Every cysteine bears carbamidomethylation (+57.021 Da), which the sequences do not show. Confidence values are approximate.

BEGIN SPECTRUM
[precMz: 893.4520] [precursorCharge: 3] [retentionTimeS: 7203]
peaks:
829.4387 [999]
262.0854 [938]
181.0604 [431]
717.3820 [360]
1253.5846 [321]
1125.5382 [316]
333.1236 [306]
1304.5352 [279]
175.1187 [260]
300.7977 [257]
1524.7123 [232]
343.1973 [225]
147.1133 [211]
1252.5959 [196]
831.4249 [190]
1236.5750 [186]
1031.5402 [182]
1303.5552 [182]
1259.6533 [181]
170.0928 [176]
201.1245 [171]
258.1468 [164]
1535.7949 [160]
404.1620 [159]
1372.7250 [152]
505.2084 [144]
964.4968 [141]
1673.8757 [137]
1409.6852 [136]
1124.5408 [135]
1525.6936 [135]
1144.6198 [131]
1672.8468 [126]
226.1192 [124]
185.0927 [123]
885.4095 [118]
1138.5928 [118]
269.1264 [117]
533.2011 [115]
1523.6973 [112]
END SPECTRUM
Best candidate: NM(ox)AASTTITVHYLDLSLNPSGEVTK (prob. 0.99)
PTMs: oxidation on M2; Theoretical neutral mass: 2677.3269 Da; Precursor mass error: +2.7 ppm; Share of listed intensity explained: 40%; Bond coverage: 12 of 24; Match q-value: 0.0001; From protein: CD166 antigen (Alcam, O35112); Order not shown by the fragments: N1-M2, S5-V10, S16-L17, P19-T24
Fragment matches: 147.1133 [y1]; 258.1468 [y5-H2O(2+)]; 262.0854 [b2]; 269.1264 [b3-CH4SO]; 333.1236 [b3]; 404.1620 [b4]; 717.3820 [y7]; 831.4249 [y8]; 1031.5402 [y10]; 1125.5382 [b11-H2O]; 1144.6198 [y11]; 1259.6533 [y12]; 1372.7250 [y13]; 1535.7949 [y14]; 1672.8468 [y15]

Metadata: In terms of species, the sample is from Rattus norvegicus. Sample details: strain: Sprague-Dawley; material: liver; treatment: disulfiram; dose: 100 mg/kg body weight; medium: standard diet; time: 12 weeks. The sample was digested using trypsin. Acquired on Q Exactive with HCD.